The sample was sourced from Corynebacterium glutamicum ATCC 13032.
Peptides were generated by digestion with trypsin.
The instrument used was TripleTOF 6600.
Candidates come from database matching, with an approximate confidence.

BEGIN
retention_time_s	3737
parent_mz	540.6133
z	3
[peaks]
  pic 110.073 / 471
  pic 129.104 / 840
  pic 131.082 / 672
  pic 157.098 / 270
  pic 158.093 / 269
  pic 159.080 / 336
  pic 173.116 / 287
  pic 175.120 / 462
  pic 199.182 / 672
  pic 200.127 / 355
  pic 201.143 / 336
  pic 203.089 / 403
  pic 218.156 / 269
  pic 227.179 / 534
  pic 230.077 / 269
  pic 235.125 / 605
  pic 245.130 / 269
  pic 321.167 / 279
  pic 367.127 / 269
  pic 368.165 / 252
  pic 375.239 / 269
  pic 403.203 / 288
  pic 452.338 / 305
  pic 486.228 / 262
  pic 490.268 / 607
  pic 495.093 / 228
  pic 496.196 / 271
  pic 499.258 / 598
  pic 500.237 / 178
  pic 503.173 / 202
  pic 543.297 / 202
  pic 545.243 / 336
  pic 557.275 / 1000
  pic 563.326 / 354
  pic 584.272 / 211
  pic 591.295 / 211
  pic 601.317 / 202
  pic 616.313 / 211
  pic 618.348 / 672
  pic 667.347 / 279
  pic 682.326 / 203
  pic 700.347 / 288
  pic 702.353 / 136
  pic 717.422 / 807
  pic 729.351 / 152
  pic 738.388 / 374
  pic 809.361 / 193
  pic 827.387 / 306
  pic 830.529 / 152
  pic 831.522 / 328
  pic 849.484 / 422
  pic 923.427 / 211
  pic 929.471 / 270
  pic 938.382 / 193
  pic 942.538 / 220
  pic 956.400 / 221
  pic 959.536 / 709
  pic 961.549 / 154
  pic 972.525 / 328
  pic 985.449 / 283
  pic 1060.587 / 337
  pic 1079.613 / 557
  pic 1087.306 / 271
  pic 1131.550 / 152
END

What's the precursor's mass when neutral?
1618.818 Da, from (m/z − 1.00728) × 3.

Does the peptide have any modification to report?
No, none.

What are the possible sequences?
SATDNATELVKDLSR [near certain]

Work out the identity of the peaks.
y1 +R at 175.120; y3 +LS at 375.239; y4 +D at 490.268; y5 +K at 618.348; y6 +V at 717.422; y8 +EL at 959.536; y9 +T at 1060.587; y1-NH3 at 158.093; y5-NH3 at 601.317; y8-NH3 at 942.538; b10-NH3 at 985.449; b11-NH3^2 at 557.275; a2 at 131.082

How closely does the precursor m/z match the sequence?
With a calculated m/z of 540.6127, the error comes to +1.1 ppm.

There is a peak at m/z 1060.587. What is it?
At m/z 1060.587: y9, corresponding to the last 9 residues (TELVKDLSR), charge 1+.